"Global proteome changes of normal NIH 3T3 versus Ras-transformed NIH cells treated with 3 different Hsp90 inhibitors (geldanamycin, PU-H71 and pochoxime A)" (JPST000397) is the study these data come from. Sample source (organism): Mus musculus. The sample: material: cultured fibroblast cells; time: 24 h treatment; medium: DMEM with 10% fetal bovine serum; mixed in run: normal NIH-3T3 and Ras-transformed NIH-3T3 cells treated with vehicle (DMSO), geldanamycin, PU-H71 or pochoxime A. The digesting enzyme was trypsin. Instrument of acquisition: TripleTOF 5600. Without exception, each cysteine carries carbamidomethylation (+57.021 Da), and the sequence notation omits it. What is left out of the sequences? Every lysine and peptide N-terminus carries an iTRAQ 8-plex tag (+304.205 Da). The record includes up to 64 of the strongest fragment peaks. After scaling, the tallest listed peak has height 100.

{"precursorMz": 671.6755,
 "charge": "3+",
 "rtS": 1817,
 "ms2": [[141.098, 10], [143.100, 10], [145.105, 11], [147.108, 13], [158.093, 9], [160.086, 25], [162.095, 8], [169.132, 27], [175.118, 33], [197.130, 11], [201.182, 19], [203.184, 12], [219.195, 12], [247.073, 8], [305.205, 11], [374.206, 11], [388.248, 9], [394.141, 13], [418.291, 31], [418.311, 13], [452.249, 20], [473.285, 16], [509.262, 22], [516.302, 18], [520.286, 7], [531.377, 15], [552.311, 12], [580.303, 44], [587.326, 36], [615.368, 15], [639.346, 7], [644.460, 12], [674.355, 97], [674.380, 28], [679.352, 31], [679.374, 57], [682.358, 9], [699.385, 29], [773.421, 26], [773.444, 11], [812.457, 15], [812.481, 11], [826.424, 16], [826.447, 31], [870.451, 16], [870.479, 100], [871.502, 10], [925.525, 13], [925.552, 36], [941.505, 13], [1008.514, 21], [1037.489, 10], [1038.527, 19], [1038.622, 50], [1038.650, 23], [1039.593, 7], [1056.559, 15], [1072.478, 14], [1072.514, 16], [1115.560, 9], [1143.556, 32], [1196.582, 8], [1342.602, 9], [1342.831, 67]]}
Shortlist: {"M(ox)GAVFMDAPVSGGVGAAR": "confident"}
Modified residues: oxidation on M1
Precursor error: -3.9 ppm
Share of listed intensity explained: 50%
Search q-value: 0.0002
Protein's organism: Mus musculus
Observed mass: 2012.005 Da
Stretches of unproven order: V14-A17
Identified fragments:
  158.093 y1-NH3
  169.132 internal PV-CO
  175.118 y1
  197.130 internal PV
  247.073 internal MD
  394.141 internal FMD
  452.249 b1
  473.285 y5
  509.262 b2
  552.311 a3
  580.303 b3
  587.326 y7
  674.355 y8
  679.374 b4
  773.421 y9
  826.447 b5
  870.479 y10
  941.505 y11
  1008.514 b7-CH4SO
  1038.527 y12-H2O
  1056.559 y12
  1072.514 b7
  1115.560 a8
  1143.556 b8